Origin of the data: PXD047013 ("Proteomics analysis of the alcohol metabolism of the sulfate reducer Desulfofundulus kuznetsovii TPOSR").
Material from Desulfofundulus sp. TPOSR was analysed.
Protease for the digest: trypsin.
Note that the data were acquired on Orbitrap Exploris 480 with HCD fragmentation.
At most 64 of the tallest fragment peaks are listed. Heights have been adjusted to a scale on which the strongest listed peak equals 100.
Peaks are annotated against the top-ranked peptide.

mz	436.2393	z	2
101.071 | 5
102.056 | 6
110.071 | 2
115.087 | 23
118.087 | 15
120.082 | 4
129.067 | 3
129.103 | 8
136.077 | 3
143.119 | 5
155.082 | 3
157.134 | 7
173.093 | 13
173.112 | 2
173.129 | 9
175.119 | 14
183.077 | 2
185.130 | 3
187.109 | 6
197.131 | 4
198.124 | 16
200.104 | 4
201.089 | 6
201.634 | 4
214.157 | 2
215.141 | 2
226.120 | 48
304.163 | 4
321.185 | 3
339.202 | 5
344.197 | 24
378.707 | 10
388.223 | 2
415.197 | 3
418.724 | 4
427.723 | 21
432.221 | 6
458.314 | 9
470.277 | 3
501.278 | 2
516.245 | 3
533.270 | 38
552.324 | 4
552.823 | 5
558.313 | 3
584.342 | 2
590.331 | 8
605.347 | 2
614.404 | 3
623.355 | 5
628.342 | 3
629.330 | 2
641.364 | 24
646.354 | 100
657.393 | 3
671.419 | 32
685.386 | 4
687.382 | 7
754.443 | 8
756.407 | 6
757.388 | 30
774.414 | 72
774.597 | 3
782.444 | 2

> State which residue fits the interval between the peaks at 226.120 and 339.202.
Gap 113.082: leucine or isoleucine (L/I), residue mass 113.084.

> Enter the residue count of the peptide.
Number of residues: 7.

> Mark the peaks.
y(1) = 175.119; y(2) = 304.163; y(3) = 432.221; y(4) = 533.270; y(5) = 646.354; y(6) = 774.414; b(2) = 226.120; b(3) = 339.202; y(3)-NH3 = 415.197; y(4)-NH3 = 516.245; y(5)-H2O = 628.342; y(5)-NH3 = 629.330; y(6)-H2O = 756.407; y(6)-NH3 = 757.388; y(6)-H2O^2 = 378.707; a(2) = 198.124; parent-NH3^2 = 427.723; internal LT-H2O = 197.131; internal LT = 215.141; imm(Q) = 101.071; imm(E) = 102.056

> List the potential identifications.
PQLTQER
Posterior probability: 99%
Could also be: none

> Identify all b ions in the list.
b2 and b3.

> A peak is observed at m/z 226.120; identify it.
m/z 226.120 is due to b(2), that is, the first 2 residues (PQ), charge 1+.

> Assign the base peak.
The peak at m/z 646.354 is y(5): the last 5 residues (LTQER), charge 1+.